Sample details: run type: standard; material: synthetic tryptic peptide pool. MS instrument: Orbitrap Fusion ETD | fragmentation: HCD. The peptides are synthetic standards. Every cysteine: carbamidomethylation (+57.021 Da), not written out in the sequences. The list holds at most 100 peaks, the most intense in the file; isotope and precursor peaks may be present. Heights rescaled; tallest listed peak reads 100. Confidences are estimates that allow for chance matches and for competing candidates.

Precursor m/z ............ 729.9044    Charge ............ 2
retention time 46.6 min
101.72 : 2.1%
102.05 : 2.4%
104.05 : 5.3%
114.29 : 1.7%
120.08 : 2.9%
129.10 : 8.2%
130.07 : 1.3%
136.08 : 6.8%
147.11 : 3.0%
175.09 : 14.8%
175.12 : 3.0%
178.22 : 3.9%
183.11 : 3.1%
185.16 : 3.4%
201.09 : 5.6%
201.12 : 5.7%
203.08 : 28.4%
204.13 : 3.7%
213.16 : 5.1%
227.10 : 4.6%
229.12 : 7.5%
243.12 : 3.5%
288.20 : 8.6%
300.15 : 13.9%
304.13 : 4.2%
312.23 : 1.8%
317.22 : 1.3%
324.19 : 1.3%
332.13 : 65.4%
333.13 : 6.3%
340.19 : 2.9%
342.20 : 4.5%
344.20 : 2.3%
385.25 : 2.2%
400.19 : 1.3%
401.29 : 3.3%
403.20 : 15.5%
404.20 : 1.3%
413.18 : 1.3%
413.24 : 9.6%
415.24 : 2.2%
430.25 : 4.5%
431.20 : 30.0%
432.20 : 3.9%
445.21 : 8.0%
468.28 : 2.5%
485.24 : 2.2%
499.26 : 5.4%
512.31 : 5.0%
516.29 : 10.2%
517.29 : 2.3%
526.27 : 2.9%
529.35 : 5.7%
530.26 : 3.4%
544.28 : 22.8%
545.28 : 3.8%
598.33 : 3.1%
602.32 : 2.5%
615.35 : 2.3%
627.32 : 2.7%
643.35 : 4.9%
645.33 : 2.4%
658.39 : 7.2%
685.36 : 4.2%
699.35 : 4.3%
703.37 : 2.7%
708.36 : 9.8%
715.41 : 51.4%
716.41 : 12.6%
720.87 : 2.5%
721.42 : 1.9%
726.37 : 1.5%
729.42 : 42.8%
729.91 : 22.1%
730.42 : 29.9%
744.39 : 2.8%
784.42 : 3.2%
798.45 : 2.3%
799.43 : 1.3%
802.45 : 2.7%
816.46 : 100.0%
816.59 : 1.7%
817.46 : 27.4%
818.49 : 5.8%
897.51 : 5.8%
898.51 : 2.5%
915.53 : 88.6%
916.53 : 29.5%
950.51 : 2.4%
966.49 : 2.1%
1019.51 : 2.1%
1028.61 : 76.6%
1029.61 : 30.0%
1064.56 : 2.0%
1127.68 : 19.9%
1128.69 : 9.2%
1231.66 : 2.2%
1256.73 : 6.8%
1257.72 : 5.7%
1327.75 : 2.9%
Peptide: MAEVLVTGEQLRL [99%]
Modified residues: none; Mass error: +2.1 ppm; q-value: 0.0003; Precursor neutral mass: 1457.794 Da; Stretches of unproven order: M1-A2, R12-L13
Peak labels:
imm(E): 102.05
imm(M): 104.05
a2: 175.09
internal VT-H2O: 183.11
internal VL-CO: 185.16
internal AE: 201.09
internal VT: 201.12
b2: 203.08
internal VL: 213.16
internal EV: 229.12
y2: 288.20
internal AEV: 300.15
a3: 304.13
internal VLV: 312.23
internal EVL-H2O: 324.19
b3: 332.13
b3 M+1: 333.13
internal EVL: 342.20
y3: 401.29
a4: 403.20
a4 M+1: 404.20
b4-H2O: 413.18
internal AEVL: 413.24
b4: 431.20
b4 M+1: 432.20
a5: 516.29
a5 M+1: 517.29
b5-H2O: 526.27
y4: 529.35
b5: 544.28
b5 M+1: 545.28
a6: 615.35
b6: 643.35
y5: 658.39
y6: 715.41
y6 M+1: 716.41
precursor 2+: 729.91
precursor 2+ M+1: 730.42
b7: 744.39
y7-H2O: 798.45
y7-NH3: 799.43
y7: 816.46
y7 M+1: 817.46
y8-H2O: 897.51
y8-NH3: 898.51
y8: 915.53
y8 M+1: 916.53
y9: 1028.61
y9 M+1: 1029.61
y10: 1127.68
y10 M+1: 1128.69
y11: 1256.73
y11 M+1: 1257.72